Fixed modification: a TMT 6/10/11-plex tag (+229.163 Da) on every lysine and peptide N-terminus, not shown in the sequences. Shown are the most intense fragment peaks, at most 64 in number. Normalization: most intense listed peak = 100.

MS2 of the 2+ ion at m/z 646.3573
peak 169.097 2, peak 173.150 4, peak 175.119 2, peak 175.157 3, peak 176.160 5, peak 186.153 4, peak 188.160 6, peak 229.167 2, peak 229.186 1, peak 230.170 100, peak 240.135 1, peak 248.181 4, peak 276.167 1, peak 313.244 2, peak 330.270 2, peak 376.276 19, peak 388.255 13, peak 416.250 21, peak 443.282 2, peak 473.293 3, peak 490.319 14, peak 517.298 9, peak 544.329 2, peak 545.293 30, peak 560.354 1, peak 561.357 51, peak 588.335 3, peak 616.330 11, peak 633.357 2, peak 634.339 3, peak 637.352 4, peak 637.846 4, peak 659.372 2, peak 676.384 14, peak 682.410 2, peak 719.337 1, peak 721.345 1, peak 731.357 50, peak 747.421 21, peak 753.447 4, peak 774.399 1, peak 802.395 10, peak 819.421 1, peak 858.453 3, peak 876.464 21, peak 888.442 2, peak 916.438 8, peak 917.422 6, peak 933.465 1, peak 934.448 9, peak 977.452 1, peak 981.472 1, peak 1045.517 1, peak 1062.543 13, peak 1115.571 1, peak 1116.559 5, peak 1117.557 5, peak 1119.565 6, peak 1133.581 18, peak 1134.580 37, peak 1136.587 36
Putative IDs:
#1 WEADANK, secure, 99%
Molecular formula: C52[13C]8H92N12[15N]2O17 | Monoisotopic mass: 1290.6974 Da | Precursor error: +2.1 ppm | Matched intensity: 67% | Bonds covered: 6 of 6 | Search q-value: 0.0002 | Protein match: GH25425p (Dmel\CG6180, Q9VK60) | Location: 127-133 | Observed mass: 1290.700 Da
Assignments: intact tag = 230.170, y(1) = 376.276, a(1) = 388.255, b(1) = 416.250, y(2)-NH3 = 473.293, y(2) = 490.319, a(2) = 517.298, y(3)-NH3 = 544.329, b(2) = 545.293, y(3) = 561.357, a(3) = 588.335, b(3) = 616.330, precursor-H2O^2 = 637.352, precursor-NH3^2 = 637.846, y(4) = 676.384, b(4) = 731.357, y(5) = 747.421, a(5) = 774.399, b(5) = 802.395, y(6)-H2O = 858.453, y(6) = 876.464, a(6) = 888.442, b(6) = 916.438

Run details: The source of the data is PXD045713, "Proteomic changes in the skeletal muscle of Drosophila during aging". The sample derives from Drosophila melanogaster. The sample: run type: fraction series; strain: w1118; material: thorax (skeletal muscle), male; mixed conditions: age 1 week and 8 weeks; fraction: 14. The peptides result from digestion with trypsin. Data were collected with HCD fragmentation on Orbitrap Fusion.